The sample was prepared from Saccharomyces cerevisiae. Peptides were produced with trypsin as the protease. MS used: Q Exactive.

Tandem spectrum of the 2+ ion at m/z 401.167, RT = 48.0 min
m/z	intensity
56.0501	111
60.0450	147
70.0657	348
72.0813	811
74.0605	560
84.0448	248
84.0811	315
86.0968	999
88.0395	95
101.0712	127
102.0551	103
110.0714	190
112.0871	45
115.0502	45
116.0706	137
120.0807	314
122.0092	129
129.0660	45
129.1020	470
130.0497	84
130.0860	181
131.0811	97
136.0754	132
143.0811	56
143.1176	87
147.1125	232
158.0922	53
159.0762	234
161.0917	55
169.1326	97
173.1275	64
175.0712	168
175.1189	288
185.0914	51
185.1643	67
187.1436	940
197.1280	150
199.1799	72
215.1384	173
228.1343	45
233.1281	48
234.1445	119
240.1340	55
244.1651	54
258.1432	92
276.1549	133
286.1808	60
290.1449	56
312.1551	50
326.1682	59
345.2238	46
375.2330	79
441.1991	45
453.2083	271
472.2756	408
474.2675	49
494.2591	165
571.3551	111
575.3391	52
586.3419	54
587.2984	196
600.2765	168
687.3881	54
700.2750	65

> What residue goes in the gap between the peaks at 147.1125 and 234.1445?
The peaks are 87.0320 apart, matching serine (S) with residue mass 87.0320.

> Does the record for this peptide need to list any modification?
Yes, the peptide bears methylthio (MMTS) blocking on C3.

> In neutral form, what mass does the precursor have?
800.319 Da, the result of (m/z minus 1.00728) times 2.

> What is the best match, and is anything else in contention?
TGC[+45.9877]PYSK, 98%

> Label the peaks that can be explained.
- a1, 74.0605
- y1-18, 129.1020
- immonium P, 70.0657
- immonium K-17, 84.0811
- b2, 159.0762
- y1, 147.1125
- y1-17, 130.0860
- y4, 494.2591
- immonium S, 60.0450
- immonium Y, 136.0754
- y2, 234.1445
- a2, 131.0811
- y6, 700.2750

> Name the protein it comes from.
Monothiol glutaredoxin-7 (GRX7, P38068), residues 106 to 112.

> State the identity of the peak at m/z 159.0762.
The annotation at m/z 159.0762 is b2, which stands for the first 2 residues (TG), charge 1+.